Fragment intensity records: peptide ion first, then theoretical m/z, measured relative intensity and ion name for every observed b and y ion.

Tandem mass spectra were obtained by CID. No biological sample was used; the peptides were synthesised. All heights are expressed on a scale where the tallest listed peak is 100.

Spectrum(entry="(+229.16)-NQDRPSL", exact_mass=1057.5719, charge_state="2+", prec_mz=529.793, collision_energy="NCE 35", msms=[(219.134,2.0,"y2"),(316.187,18.0,"y3"),(344.213,9.0,"b1"),(358.190,12.0,"y6++"),(372.204,67.0,"b4++"),(420.730,3.0,"b5++"),(464.246,13.0,"b6++"),(472.272,85.0,"b2"),(587.315,100.0,"y5"),(715.373,6.0,"y6"),(743.400,8.0,"b4")])

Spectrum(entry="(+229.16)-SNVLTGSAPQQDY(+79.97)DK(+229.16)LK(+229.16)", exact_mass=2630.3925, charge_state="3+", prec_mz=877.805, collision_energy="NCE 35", msms=[(317.202,2.0,"b1"),(376.276,26.0,"y1"),(423.812,27.0,"y3++"),(431.245,7.0,"b2"),(481.326,2.0,"y4++"),(489.360,6.0,"y2"),(530.314,13.0,"b3"),(602.841,25.0,"y5++"),(643.398,15.0,"b4"),(660.354,13.0,"y6++"),(724.384,3.0,"y7++"),(744.445,15.0,"b5"),(788.413,14.0,"y8++"),(801.467,9.0,"b6"),(836.939,100.0,"y9++"),(846.618,81.0,"y3"),(888.499,11.0,"b7"),(915.974,5.0,"y11++"),(944.484,14.0,"y12++"),(959.536,25.0,"b8"),(961.645,5.0,"y4"),(995.008,12.0,"y13++"),(1051.550,12.0,"y14++"),(1056.589,2.0,"b9"),(1072.027,3.0,"b15++"),(1101.085,4.0,"y15++"),(1128.569,14.0,"b16++"),(1158.106,5.0,"y16++"),(1184.647,5.0,"b10"),(1204.674,6.0,"y5"),(1312.706,2.0,"b11"),(1319.701,2.0,"y6"),(1427.733,12.0,"b12"),(1575.818,2.0,"y8"),(1670.762,2.0,"b13"),(1672.871,2.0,"y9"),(1785.789,6.0,"b14")])

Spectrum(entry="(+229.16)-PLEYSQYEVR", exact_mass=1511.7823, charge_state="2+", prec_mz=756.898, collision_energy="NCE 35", msms=[(274.187,40.0,"y2"),(403.230,7.0,"y3"),(440.307,21.0,"b2"),(472.727,5.0,"y7++"),(566.293,8.0,"y4"),(569.350,57.0,"b3"),(593.791,1.0,"y9++"),(694.352,6.0,"y5"),(732.413,26.0,"b4"),(781.384,15.0,"y6"),(819.445,16.0,"b5"),(944.447,56.0,"y7"),(947.504,33.0,"b6"),(1073.490,26.0,"y8"),(1110.567,25.0,"b7"),(1186.574,9.0,"y9"),(1239.609,100.0,"b8"),(1338.678,30.0,"b9")])

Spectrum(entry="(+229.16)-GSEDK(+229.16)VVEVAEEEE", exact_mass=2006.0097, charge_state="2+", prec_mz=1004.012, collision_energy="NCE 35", msms=[(287.192,2.0,"b1"),(374.224,1.0,"b2"),(503.266,8.0,"b3"),(587.348,31.0,"b7++"),(606.225,2.0,"y5"),(618.293,45.0,"b4"),(651.869,86.0,"b8++"),(695.369,1.0,"y10++"),(701.403,78.0,"b9++"),(705.294,3.0,"y6"),(736.922,62.0,"b10++"),(752.883,1.0,"y11++"),(801.443,76.0,"b11++"),(817.404,5.0,"y12++"),(860.920,5.0,"y13++"),(930.486,100.0,"b13++"),(933.405,3.0,"y8"),(975.551,5.0,"b5"),(1074.620,13.0,"b6"),(1173.688,11.0,"b7"),(1302.731,7.0,"b8"),(1389.731,17.0,"y10"),(1401.799,3.0,"b9"),(1472.836,2.0,"b10")])

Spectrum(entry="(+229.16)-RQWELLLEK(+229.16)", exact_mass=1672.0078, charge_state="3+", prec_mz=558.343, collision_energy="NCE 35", msms=[(188.642,1.0,"y1++"),(193.639,1.0,"b1++"),(257.669,3.0,"b2++"),(309.705,2.0,"y3++"),(350.708,4.0,"b3++"),(376.276,42.0,"y1"),(386.271,4.0,"b1"),(415.230,73.0,"b4++"),(471.772,37.0,"b5++"),(487.310,15.0,"y6++"),(505.318,65.0,"y2"),(514.330,29.0,"b2"),(528.314,100.0,"b6++"),(584.856,40.0,"b7++"),(618.402,62.0,"y3"),(644.379,1.0,"y8++"),(649.377,33.0,"b8++"),(700.409,7.0,"b3"),(731.486,24.0,"y4"),(829.452,7.0,"b4"),(844.570,12.0,"y5"),(942.536,11.0,"b5"),(973.613,1.0,"y6"),(1055.620,6.0,"b6"),(1159.692,2.0,"y7"),(1168.704,2.0,"b7"),(1297.747,1.0,"b8")])

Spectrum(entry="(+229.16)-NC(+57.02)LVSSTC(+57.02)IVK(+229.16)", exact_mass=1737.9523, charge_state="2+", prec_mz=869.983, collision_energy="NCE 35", msms=[(344.213,13.9,"b1"),(376.276,38.9,"y1"),(475.344,31.9,"y2"),(504.244,34.7,"b2"),(512.289,2.8,"y7++"),(588.428,11.1,"y3"),(617.328,52.8,"b3"),(618.365,11.1,"y9++"),(698.380,1.4,"y10++"),(716.396,68.1,"b4"),(748.459,19.4,"y4"),(803.428,25.0,"b5"),(849.507,20.8,"y5"),(890.460,11.1,"b6"),(936.539,30.6,"y6"),(991.508,9.7,"b7"),(1023.571,100.0,"y7"),(1122.639,40.3,"y8"),(1151.539,15.3,"b8"),(1235.723,16.7,"y9"),(1264.623,27.8,"b9"),(1363.691,38.9,"b10"),(1395.754,13.9,"y10")])